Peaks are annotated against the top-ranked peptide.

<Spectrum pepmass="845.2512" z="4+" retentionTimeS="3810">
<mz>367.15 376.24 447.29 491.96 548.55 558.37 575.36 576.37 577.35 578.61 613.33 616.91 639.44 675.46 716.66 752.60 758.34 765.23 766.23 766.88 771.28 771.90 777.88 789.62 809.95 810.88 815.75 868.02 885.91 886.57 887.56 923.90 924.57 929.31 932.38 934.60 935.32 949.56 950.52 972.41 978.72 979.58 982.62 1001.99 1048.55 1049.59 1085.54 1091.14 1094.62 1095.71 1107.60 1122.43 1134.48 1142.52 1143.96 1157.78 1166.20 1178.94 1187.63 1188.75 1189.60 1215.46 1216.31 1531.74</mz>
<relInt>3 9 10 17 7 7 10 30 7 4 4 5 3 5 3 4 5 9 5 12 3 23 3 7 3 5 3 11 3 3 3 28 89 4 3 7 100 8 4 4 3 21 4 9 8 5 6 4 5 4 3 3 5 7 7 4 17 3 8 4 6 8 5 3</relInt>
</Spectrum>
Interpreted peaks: y1 = 376.24; y2 = 447.29; b8(2+) = 491.96; y3-18 = 558.37; y3 = 576.37; y3 iso1 = 577.35; b4 = 613.33; y4 = 675.46; y12(2+) = 766.88; b13(2+) = 868.02; b14(2+) = 924.57; y6 = 949.56; y6 iso1 = 950.52; b8 = 982.62; y7 = 1048.55; y7 iso1 = 1049.59; b19(2+) = 1166.20; b20(2+) = 1215.46; y12 = 1531.74
Assignment: [TMT6plex]-AQLAVGNVLPLK[TMT6plex]AIPEGTVVC[Carbamidomethyl]NVEAK[TMT6plex]
Est. probability: 0.99
Mods: a TMT 6/10/11-plex tag on the N-terminus, a TMT 6/10/11-plex tag on K12, carbamidomethylation on C21 and a TMT 6/10/11-plex tag on K26 | Chemical formula: C143[13C]12H264N35[15N]3O42S | Monoisotopic mass: 3376.9725 Da | Error: +1.0 ppm | Share of listed intensity explained: 41% | Bonds covered: 10 of 25 | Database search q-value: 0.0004 | Source protein: Ribosomal protein L2 C-terminal domain-containing protein (PECAL_5P27600, A0A8J2T131) | Protein positions: 123-148 | Organism: Pelagomonas calceolata | Observed mass: 3376.976 Da

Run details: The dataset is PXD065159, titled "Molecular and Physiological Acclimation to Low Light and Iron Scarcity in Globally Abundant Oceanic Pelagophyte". The origin of the sample is Pelagomonas calceolata. Sample details: strain: CCMP1756; material: cells; medium: Aquil synthetic seawater; mixed conditions: iron replete, deplete and resupply at high and low light, day and night, plus pooled reference; fraction: 9. Protease used: trypsin. Run on LTQ Orbitrap Velos, fragmented with CID. Fragment m/z values are accurate only to about 0.5.